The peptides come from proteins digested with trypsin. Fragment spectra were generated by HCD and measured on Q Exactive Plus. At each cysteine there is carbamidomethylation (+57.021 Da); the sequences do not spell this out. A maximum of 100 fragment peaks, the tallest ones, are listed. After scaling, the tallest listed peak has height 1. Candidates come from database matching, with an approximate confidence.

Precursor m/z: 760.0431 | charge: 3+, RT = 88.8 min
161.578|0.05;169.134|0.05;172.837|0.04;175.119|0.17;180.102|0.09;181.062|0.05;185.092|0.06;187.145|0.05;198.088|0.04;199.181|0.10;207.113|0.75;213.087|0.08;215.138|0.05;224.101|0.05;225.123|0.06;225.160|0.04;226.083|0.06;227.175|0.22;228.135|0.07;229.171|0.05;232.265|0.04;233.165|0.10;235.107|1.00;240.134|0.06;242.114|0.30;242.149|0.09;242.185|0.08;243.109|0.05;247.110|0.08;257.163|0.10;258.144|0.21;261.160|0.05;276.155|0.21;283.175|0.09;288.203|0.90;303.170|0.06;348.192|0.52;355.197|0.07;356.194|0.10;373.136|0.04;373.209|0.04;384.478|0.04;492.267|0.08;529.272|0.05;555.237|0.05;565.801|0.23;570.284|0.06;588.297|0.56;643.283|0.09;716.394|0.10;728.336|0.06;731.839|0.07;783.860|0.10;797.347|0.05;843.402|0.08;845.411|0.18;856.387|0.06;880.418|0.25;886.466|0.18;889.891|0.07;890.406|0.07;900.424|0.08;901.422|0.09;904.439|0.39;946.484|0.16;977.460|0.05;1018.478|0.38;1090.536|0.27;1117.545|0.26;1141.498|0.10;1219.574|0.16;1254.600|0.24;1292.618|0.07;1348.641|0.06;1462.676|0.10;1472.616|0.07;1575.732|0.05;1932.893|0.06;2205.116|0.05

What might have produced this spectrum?
AYLLQNLNEEGSTEKPSQEK [0.99]

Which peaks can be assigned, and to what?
{"a2": 207.11, "b2": 235.11, "y2-H2O": 258.14, "y2": 276.16, "b3": 348.19, "internal EKP": 355.20, "internal LQN": 356.19, "internal NEE": 373.14, "y5-H2O": 570.28, "y5": 588.30, "y6": 716.39, "y13++": 731.84, "y16-H2O++": 900.42, "y8": 946.48, "y10": 1090.54, "y11": 1219.57, "y13": 1462.68, "y14": 1575.73}